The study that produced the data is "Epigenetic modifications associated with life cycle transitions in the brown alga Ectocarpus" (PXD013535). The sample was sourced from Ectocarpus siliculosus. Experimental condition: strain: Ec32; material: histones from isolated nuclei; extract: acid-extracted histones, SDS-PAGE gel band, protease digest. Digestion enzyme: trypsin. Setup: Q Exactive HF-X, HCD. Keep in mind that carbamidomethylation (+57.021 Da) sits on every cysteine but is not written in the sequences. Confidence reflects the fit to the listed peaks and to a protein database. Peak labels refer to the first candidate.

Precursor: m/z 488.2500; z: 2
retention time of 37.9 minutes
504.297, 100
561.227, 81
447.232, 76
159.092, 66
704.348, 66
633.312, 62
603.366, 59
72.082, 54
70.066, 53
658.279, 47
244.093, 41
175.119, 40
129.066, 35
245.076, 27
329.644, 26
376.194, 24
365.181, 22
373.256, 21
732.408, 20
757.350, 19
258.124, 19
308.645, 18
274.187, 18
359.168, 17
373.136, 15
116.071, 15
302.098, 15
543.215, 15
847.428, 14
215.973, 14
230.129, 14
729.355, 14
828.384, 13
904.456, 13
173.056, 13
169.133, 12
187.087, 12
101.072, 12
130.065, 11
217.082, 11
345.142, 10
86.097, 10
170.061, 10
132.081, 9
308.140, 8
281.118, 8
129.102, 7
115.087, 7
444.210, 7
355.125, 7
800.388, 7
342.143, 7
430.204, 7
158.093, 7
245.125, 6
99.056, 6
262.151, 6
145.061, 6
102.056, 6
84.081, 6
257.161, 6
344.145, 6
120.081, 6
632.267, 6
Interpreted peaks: 72.08 imm(V) | 101.07 a(2) | 102.06 imm(E) | 129.07 b(2) | 158.09 y(1)-NH3 | 175.12 y(1) | 244.09 b(3) | 257.16 y(2)-NH3 | 274.19 y(2) | 302.10 int. GDE | 344.15 int. DEV | 345.14 a(4) | 355.13 b(4)-H2O | 373.14 b(4) | 373.26 y(3) | 504.30 y(4) | 603.37 y(5) | 732.41 y(6) | 847.43 y(7) | 904.46 y(8)
Leading candidate: AGDEVMVVR
Confidence: secure, 99%
Error: -0.1 ppm | Intensity explained: 36% | Cleavages seen: 8 of 8 | Protein: 50S ribosomal protein L24, chloroplastic (Esi_0091_0005, D7G8N0)